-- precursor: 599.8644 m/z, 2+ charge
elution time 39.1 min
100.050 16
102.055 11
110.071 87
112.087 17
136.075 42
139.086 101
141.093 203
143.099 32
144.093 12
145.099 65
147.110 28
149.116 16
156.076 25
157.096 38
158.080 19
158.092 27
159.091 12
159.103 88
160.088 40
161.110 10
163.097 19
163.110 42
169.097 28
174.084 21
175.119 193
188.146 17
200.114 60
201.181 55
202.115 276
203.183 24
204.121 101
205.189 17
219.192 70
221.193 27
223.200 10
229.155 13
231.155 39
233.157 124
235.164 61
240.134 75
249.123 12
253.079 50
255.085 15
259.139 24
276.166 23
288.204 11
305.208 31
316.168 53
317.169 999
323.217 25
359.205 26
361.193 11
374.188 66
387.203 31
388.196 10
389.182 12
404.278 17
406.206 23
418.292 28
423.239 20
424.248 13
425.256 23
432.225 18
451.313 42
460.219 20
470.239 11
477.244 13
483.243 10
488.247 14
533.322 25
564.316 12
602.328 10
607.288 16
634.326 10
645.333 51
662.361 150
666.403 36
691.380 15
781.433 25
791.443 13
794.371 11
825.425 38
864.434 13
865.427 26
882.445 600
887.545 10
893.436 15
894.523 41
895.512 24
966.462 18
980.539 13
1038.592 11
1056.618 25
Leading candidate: [+304.2054]-IDQLLHR
Confidence: 90%
Modifications: an iTRAQ 8-plex tag on the N-terminus
Formula: C46[13C]7H91N16[15N]O14
Precursor mass error: +0.5 ppm
Protein: Motile sperm domain-containing protein 2 (C7M84_004153, A0A423TL67)
Position in protein: 288-294
Measured neutral mass: 1197.714 Da
Order not shown by the fragments: Q3-L4
Ion assignments: y1 = 175.119, y3 = 425.256, y5 = 666.403, y6 = 781.433, b1 = 418.292, b2 = 533.322, b5 = 887.545, y1-NH3 = 158.092, imm H = 110.071, imm R-NH3 = 112.087

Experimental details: In terms of species, the sample is from Penaeus vannamei. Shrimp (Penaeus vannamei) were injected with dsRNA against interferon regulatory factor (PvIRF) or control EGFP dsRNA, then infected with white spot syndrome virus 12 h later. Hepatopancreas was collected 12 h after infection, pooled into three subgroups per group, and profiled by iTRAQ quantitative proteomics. Recorded for this sample: material: hepatopancreas; treatment: white spot syndrome virus infection; time: 12 h post infection. Protease for the digest: trypsin. MS instrument: Q Exactive HF.